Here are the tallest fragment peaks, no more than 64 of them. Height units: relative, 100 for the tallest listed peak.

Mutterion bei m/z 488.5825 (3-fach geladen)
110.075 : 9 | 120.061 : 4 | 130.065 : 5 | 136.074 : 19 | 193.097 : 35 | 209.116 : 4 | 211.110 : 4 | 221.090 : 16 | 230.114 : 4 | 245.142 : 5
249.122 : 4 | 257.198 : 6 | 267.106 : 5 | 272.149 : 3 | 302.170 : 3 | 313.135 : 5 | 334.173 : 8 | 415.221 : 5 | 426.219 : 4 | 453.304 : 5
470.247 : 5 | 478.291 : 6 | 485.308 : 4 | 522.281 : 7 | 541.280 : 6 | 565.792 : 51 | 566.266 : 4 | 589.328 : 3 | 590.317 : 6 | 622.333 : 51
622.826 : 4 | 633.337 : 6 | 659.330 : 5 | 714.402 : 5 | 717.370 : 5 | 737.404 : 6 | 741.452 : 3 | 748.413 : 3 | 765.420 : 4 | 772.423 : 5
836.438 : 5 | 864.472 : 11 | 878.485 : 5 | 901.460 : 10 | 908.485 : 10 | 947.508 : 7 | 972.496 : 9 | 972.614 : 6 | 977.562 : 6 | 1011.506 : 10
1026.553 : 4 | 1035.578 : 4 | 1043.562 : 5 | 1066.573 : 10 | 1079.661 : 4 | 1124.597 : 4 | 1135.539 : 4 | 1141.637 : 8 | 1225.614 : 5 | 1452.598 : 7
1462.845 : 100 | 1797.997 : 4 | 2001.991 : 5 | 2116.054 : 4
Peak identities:
mz,ion
622.333,y11++
565.792,y10++
193.097,a2+
136.074,immonium Y
221.090,b2+
1066.573,y10-CH4SO+
901.460,y7+
972.496,y8+
334.173,b3+
590.317,b11-H2O++
541.280,b10-NH3++
415.221,y11+++
267.106,y2+
772.423,y6+
1225.614,y11-H2O+
659.330,y5+
230.114,int SAA
302.170,y3-CH4SO+
What it could be:
  GYISAAELRHVM[Oxidation]T - 0.99
Modifications: oxidation on M12; Molecular formula: C63H102N18O20S; Theoretical neutral mass: 1462.7238 Da; Error: +1.2 ppm; Backbone bonds with an ion: 7 of 12; Organism: Homo sapiens

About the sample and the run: Derived from Homo sapiens. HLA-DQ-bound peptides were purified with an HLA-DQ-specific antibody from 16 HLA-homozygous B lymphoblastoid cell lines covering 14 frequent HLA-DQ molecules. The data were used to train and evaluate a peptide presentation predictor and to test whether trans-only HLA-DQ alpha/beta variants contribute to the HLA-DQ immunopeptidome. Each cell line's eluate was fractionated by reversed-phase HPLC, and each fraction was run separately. Digestion protocol: none (no protease). The mass spectrometer was TripleTOF 5600.